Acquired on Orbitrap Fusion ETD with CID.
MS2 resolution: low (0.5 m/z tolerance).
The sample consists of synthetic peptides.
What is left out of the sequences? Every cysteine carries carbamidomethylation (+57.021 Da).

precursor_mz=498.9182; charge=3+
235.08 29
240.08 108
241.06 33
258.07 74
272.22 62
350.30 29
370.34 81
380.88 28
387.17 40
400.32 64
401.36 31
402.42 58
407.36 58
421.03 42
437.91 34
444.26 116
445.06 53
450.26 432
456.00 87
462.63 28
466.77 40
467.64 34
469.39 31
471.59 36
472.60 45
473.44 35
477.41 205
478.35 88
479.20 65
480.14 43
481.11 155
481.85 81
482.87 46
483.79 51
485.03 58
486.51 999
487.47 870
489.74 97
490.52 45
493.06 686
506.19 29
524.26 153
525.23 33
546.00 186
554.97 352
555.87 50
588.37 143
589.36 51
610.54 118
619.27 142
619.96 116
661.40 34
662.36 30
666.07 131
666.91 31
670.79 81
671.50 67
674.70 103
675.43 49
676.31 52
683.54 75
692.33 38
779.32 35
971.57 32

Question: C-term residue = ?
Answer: That is arginine (R).

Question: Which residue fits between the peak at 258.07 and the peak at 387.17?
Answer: The residue matching the gap of 129.10 is glutamate (E), residue mass 129.04.

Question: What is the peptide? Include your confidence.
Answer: [+42.0106]-SQEHPASQTSKPR (fairly confident)

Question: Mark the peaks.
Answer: 240.08 b2-H2O; 258.07 b2; 272.22 y2; 370.34 y10^3+ or b3-NH3; 387.17 b3; 400.32 y3; 402.42 y7^2+; 437.91 y8^2+; 456.00 y12^3+; 469.39 y4-H2O; 477.41 y9-H2O^2+; 486.51 y9^2+; 493.06 p-H2O^3+; 506.19 b4-H2O; 524.26 b4; 525.23 b4 M+1; 546.00 y10-H2O^2+; 554.97 y10^2+; 588.37 y5; 589.36 y5 M+1; 610.54 y11-H2O^2+; 619.27 y11^2+; 683.54 y12^2+; 692.33 b6; 779.32 b7; 971.57 y9